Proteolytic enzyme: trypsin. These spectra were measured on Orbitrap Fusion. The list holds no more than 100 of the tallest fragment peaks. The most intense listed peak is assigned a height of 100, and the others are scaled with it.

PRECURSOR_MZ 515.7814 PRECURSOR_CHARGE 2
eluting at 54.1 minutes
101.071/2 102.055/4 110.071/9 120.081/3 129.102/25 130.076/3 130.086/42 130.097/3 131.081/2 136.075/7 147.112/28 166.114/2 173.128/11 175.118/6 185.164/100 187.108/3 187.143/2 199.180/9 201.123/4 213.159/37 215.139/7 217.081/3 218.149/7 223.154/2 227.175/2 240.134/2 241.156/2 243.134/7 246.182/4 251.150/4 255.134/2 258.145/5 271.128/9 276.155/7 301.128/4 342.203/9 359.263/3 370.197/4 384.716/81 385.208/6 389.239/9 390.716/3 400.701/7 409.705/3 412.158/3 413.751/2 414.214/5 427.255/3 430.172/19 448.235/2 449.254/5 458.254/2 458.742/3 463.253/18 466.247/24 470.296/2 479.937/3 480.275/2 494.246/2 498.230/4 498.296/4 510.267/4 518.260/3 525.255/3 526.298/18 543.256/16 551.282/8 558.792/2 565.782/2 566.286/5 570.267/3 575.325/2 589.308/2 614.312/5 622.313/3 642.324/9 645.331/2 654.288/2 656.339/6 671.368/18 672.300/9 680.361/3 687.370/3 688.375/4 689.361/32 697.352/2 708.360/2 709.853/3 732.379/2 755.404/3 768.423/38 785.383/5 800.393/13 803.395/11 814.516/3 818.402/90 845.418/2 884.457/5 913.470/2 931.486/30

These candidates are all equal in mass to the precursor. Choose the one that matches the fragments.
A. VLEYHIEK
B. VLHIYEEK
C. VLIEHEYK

Selected: A, VLEYHIEK.

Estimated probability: 99%
Identified fragments: a2 185.164; y6 818.402; y1-NH3 130.086; b2 213.159; y5 689.361; y7 931.486; y1 147.112; y1-H2O 129.102; y7^2 466.247; internal EYH 430.172; y4 526.298; internal LEYH 543.256; y6-H2O 800.393; y3 389.239; b3 342.203; imm H 110.071; b5 642.324; y6-H2O^2 400.701; internal LE 243.134; y2 276.155; imm Y 136.075; internal LE-CO 215.139; y2-H2O 258.145; internal YHI 414.214; b7 884.457; internal YH 301.128; imm E 102.055; internal HI 251.150; y6^2 409.705; internal EYH-H2O 412.158; b6 755.404; y7-H2O 913.470; internal HI-CO 223.154